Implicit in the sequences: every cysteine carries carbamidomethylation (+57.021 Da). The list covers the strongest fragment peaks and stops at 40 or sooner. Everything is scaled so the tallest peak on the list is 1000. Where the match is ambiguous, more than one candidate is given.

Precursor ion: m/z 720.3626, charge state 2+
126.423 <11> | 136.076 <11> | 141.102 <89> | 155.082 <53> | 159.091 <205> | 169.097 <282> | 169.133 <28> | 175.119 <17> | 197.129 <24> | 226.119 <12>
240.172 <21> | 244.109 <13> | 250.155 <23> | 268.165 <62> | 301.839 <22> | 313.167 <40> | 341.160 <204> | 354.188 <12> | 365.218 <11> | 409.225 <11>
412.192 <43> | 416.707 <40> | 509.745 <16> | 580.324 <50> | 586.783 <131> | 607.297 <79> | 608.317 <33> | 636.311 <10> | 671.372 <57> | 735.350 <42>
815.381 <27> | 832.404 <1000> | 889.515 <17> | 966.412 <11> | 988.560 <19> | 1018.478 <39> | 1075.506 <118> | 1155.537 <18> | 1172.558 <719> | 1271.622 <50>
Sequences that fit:
1) APVPGWPQGGGNFR (99%)
Elemental formula: C66H94N20O17; Monoisotopic mass: 1438.7106 Da; Intensity explained: 93%; Bond coverage: 8 of 13; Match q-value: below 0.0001; Organism: Sordaria macrospora; Measured neutral mass: 1438.711 Da; Residues the ladder does not order: A1-P2, G9-F13
Fragment ions:
126.423 <11> <unknown> | 136.076 <11> <unknown> | 141.102 <89> <a2> | 155.082 <53> <int PG> | 159.091 <205> <immonium W> | 169.097 <282> <b2> | 169.133 <28> <int PV-CO> | 175.119 <17> <y1> | 197.129 <24> <int PV> | 226.119 <12> <int PQ>
240.172 <21> <a3> | 244.109 <13> <int GW> | 250.155 <23> <b3-H2O> | 268.165 <62> <b3> | 301.839 <22> <unknown> | 313.167 <40> <unknown> | 341.160 <204> <int PGW> | 354.188 <12> <unknown> | 365.218 <11> <b4> | 409.225 <11> <unknown>
412.192 <43> <unknown> | 416.707 <40> <y8++> | 509.745 <16> <y9++> | 580.324 <50> <a6> | 586.783 <131> <y11++> | 607.297 <79> <y6> | 608.317 <33> <b6> | 636.311 <10> <y12++> | 671.372 <57> <unknown> | 735.350 <42> <y7>
815.381 <27> <y8-NH3> | 832.404 <1000> <y8> | 889.515 <17> <unknown> | 966.412 <11> <unknown> | 988.560 <19> <unknown> | 1018.478 <39> <y9> | 1075.506 <118> <y10> | 1155.537 <18> <y11-NH3> | 1172.558 <719> <y11> | 1271.622 <50> <y12>

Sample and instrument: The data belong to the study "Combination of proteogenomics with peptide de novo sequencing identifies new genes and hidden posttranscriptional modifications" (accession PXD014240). The sample material stems from Sordaria macrospora. Recorded for this sample: strain: R19027 (wild type); genotype: wild type; genome: PRJNA391581; material: mycelium; time: 7 days; medium: BMM liquid medium; method: trypsin digestion, pH 8. Digestion of the proteins employed trypsin.